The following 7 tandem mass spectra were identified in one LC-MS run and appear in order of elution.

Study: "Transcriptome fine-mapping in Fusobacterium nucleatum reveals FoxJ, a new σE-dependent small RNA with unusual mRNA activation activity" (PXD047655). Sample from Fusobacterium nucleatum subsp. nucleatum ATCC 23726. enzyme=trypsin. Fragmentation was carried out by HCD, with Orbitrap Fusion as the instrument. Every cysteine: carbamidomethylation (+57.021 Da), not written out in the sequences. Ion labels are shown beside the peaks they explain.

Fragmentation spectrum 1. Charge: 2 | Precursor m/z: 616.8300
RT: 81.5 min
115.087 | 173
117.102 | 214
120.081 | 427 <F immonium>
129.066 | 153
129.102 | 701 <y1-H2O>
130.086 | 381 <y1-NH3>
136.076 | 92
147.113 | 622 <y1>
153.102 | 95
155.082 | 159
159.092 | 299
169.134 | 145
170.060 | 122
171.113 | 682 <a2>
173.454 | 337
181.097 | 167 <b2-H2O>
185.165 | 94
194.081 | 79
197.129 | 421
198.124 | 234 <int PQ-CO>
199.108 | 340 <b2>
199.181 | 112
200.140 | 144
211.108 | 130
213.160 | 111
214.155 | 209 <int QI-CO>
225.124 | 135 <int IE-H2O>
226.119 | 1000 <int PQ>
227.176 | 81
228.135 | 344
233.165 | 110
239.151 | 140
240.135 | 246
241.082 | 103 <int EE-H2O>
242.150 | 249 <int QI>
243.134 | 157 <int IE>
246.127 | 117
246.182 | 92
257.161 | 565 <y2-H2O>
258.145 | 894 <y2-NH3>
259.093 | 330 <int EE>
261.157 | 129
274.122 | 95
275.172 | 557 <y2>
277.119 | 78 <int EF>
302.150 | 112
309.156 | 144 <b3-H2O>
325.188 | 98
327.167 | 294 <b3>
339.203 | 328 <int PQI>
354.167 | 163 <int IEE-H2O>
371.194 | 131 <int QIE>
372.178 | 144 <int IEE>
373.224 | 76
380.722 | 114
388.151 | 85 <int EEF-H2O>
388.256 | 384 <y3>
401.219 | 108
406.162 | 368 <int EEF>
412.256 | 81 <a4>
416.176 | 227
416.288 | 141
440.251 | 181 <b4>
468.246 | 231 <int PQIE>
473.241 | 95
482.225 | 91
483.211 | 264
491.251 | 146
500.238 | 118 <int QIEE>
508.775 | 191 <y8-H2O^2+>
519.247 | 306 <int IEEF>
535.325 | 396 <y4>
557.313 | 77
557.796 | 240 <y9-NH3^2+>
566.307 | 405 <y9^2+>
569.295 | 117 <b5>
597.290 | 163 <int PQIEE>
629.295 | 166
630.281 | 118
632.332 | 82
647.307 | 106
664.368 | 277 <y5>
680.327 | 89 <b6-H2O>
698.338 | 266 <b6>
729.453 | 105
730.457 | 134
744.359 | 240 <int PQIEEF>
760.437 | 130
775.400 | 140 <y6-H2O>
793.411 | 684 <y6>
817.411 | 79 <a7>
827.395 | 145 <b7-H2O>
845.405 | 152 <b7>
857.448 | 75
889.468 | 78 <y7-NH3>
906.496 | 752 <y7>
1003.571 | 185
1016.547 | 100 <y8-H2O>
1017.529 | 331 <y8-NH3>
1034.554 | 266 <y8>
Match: TPQIEEFIQK
Posterior probability: 99%
Theoretical neutral mass: 1231.6449 Da; Explained intensity: 70%; From protein: Uncharacterized protein (HMPREF0397_0616, D5RBN1); Organism: Fusobacterium nucleatum

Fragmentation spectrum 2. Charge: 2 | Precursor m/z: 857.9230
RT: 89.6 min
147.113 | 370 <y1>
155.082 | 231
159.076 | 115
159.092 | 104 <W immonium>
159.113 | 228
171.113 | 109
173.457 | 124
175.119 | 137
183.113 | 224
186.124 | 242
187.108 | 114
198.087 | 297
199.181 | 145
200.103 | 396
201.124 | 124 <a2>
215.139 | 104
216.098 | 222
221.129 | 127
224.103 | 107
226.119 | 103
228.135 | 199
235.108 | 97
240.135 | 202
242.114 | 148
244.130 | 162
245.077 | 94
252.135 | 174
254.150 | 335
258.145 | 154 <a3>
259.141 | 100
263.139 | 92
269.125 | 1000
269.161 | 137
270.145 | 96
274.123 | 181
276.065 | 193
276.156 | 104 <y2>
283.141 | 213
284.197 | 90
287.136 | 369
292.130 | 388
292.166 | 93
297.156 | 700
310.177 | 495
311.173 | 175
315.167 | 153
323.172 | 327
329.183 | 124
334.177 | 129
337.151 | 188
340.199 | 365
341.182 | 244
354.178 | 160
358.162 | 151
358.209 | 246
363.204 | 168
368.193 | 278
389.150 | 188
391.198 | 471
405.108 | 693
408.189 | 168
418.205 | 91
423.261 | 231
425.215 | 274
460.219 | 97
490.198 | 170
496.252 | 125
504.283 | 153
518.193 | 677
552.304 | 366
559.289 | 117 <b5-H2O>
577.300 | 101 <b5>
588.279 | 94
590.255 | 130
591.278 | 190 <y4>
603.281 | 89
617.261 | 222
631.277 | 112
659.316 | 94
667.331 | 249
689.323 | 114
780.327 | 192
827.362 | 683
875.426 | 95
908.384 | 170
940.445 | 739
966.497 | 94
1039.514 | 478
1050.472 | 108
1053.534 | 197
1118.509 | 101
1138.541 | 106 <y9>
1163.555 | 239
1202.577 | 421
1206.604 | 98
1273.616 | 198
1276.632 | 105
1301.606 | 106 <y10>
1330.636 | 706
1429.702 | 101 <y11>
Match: IDGKYTADFLWEEK
Posterior probability: 90%
Theoretical neutral mass: 1713.8250 Da; Explained intensity: 7%; From protein: Fructose-bisphosphate aldolase class 1 (fda, Q8RGH3); Organism: Fusobacterium nucleatum
Further peaks fit a co-eluting peptide: AGASVGAYVICDEIYK, charge 2, m/z 858.42; its peaks: b3 200.103, b4 287.136, y2 310.177, y3 423.261, y4 552.304, y5 667.331, y6 827.362, y7 940.445, y8 1039.514, y9 1202.577, y10 1273.616, y11 1330.636

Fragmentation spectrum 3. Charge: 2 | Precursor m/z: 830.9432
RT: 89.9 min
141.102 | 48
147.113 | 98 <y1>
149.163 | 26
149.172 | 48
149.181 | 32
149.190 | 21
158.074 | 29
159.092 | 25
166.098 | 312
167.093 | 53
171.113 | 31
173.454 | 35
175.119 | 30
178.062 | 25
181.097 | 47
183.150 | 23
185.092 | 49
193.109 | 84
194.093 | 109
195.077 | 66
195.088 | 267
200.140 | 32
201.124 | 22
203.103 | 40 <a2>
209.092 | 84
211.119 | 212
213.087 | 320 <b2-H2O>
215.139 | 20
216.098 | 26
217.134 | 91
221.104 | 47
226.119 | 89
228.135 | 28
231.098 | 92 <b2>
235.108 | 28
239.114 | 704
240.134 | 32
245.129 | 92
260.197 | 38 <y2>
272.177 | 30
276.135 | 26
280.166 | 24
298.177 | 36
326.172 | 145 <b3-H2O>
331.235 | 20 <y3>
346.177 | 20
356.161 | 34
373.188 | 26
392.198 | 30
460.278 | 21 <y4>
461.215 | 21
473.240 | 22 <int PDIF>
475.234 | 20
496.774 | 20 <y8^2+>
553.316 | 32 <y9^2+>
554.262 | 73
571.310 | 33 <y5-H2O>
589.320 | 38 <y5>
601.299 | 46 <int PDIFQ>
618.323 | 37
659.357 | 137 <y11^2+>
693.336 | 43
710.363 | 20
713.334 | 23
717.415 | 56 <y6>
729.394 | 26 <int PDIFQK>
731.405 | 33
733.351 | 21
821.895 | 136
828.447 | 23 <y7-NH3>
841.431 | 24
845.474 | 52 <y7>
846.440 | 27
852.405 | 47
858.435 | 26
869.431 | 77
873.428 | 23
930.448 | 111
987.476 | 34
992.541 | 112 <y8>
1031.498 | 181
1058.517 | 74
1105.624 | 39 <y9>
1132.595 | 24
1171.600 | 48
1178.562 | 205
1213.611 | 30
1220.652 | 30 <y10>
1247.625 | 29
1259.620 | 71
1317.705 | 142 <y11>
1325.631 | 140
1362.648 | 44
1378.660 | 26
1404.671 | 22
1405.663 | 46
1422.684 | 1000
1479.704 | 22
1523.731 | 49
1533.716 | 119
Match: ETLPDIFQKEEAIK
Posterior probability: 99%
Theoretical neutral mass: 1659.8720 Da; Explained intensity: 21%; From protein: Peptidase S24-like protein (HMPREF0397_0467, D5RB82); Organism: Fusobacterium nucleatum

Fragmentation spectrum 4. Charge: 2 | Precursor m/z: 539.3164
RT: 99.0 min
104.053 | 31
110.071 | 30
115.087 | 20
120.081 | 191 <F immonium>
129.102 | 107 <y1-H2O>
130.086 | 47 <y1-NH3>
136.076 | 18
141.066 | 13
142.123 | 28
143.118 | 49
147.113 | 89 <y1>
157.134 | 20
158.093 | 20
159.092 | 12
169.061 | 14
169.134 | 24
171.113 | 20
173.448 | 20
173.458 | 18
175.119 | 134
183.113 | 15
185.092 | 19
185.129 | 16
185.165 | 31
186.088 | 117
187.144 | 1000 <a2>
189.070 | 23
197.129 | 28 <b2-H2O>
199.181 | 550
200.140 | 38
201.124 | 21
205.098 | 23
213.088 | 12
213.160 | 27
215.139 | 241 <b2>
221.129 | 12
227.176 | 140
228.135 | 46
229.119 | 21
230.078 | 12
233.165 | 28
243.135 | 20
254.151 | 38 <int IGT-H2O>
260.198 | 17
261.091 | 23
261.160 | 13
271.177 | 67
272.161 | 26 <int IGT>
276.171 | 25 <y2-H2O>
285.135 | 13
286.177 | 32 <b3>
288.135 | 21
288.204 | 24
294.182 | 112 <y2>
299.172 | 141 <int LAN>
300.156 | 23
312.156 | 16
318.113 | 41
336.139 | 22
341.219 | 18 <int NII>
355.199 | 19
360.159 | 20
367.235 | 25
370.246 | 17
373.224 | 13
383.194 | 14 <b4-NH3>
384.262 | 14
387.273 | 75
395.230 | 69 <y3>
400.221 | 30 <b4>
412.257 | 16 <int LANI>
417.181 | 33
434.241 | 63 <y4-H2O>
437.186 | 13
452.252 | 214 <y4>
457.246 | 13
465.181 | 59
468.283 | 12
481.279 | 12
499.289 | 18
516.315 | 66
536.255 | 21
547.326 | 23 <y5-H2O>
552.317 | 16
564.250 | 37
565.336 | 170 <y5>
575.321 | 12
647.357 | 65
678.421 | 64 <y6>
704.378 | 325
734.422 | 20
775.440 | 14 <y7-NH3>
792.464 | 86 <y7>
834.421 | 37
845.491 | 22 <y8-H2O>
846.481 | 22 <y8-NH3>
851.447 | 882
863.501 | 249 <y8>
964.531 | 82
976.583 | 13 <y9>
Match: TLANIIGTFK
Posterior probability: 90%
Theoretical neutral mass: 1076.6230 Da; Explained intensity: 45%; From protein: Polysaccharide biosynthesis protein (cap5D, D5RFH5); Organism: Fusobacterium nucleatum

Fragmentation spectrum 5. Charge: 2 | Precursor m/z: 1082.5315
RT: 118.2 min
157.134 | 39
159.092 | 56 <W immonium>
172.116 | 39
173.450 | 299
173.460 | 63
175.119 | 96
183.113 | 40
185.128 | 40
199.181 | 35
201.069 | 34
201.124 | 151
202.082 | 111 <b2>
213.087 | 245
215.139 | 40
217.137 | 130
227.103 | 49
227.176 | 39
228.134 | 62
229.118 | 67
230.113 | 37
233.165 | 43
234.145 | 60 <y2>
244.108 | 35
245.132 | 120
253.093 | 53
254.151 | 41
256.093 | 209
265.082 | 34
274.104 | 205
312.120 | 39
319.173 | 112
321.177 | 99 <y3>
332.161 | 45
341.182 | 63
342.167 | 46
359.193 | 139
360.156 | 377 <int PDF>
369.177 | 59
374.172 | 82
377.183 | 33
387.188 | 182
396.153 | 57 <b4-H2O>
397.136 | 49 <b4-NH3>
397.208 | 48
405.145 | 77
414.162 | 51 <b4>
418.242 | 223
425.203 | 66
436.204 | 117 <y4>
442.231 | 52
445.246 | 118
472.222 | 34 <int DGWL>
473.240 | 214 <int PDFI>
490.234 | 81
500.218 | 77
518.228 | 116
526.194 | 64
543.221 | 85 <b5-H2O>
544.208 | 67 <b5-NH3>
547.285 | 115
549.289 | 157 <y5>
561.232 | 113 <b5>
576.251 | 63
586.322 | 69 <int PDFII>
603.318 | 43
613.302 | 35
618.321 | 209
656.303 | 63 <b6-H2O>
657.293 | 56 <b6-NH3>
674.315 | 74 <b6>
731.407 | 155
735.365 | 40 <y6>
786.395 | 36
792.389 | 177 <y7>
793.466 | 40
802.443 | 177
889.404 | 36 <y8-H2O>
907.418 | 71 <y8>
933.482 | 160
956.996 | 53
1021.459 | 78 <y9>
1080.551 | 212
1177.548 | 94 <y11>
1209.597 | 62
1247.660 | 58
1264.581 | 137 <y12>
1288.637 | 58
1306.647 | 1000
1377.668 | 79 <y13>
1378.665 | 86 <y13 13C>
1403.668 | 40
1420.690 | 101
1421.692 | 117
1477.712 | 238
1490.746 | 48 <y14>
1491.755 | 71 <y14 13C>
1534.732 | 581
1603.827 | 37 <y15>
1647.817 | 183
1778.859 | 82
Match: SNPDFIILSGVNDGWLDSSK
Posterior probability: 99%
Theoretical neutral mass: 2163.0484 Da; Explained intensity: 27%; From protein: FMN-binding domain protein (HMPREF0397_1354, D5RDR9); Organism: Fusobacterium nucleatum
Further peaks fit a co-eluting peptide: GTDIMLGGNPEFMALAEVGSR, charge 2, m/z 1083.02; its peaks: y1 175.119, b3 274.104, y3 319.173, b4 387.188, y4 418.242, b5 518.228, y5 547.285, y6 618.321, y7 731.407, y8 802.443, y9 933.482, y10 1080.551, y11 1209.597, y12 1306.647, y13 1420.690, y14 1477.712, y15 1534.732, y16 1647.817, y17 1778.859

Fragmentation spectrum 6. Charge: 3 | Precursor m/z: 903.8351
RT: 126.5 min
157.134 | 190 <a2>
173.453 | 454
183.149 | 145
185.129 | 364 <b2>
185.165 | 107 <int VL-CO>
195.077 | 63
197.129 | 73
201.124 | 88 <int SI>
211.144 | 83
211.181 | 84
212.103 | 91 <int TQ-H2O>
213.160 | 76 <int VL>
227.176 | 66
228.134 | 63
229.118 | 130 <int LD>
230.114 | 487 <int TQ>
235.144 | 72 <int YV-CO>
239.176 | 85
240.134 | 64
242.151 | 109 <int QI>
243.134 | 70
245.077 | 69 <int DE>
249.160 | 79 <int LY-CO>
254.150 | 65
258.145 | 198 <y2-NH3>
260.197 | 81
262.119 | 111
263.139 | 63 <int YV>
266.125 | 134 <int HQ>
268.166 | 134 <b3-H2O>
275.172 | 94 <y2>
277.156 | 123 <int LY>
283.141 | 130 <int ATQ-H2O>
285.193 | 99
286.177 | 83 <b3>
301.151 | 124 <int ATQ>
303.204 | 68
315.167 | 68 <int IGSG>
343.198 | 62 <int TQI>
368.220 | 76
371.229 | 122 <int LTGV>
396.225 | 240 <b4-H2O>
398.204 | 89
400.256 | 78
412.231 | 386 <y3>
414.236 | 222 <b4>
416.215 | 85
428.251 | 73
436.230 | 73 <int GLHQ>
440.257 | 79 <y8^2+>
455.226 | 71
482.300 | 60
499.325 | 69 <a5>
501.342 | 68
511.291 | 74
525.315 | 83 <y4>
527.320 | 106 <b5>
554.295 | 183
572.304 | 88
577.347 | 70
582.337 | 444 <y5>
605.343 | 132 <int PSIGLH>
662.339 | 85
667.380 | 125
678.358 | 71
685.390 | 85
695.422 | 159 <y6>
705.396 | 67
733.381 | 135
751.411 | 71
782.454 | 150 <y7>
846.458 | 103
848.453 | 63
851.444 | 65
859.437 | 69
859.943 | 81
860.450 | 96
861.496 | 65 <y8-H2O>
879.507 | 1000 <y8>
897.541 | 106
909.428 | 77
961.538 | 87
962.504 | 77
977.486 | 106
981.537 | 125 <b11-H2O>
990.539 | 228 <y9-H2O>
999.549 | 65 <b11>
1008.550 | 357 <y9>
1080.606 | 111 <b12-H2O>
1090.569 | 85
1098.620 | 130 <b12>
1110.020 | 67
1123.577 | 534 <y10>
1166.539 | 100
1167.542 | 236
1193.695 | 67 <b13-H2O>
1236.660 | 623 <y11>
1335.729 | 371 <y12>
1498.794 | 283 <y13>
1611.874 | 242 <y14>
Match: LATQIGSGLTGVLYVLDEPSIGLHQK
Posterior probability: 99%
Theoretical neutral mass: 2708.4749 Da; Explained intensity: 67%; From protein: UvrABC system protein A (uvrA, D5RCJ7); Organism: Fusobacterium nucleatum

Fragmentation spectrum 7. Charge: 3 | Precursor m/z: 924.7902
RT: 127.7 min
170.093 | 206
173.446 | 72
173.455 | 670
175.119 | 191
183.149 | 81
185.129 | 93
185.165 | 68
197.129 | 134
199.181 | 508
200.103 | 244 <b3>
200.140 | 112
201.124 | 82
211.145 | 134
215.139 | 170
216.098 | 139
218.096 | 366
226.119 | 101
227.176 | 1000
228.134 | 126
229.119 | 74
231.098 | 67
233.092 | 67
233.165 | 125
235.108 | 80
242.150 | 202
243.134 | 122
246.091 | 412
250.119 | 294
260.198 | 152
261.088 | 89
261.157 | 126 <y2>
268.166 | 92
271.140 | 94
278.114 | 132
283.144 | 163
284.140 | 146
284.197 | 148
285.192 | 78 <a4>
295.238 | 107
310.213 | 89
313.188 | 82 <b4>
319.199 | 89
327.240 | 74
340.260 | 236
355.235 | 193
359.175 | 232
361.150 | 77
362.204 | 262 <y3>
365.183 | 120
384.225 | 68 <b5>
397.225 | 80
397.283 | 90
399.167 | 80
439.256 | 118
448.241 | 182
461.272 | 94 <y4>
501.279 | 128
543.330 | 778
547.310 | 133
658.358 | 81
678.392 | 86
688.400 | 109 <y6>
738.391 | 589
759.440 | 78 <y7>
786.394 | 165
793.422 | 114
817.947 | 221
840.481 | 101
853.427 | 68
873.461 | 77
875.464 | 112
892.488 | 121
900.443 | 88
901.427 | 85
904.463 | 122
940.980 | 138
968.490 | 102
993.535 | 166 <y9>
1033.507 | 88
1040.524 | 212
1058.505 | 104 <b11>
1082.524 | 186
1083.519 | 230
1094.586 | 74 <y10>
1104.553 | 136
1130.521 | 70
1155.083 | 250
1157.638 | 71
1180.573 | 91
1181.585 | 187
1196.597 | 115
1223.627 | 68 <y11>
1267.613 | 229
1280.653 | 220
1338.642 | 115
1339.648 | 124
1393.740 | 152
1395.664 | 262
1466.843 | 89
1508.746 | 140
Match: GAALASDTELEITNYETSFANLVTNK
Posterior probability: 90%
Theoretical neutral mass: 2771.3501 Da; Explained intensity: 10%; From protein: Peptidase M20 domain-containing protein 2 (amaA, D5RD34); Organism: Fusobacterium nucleatum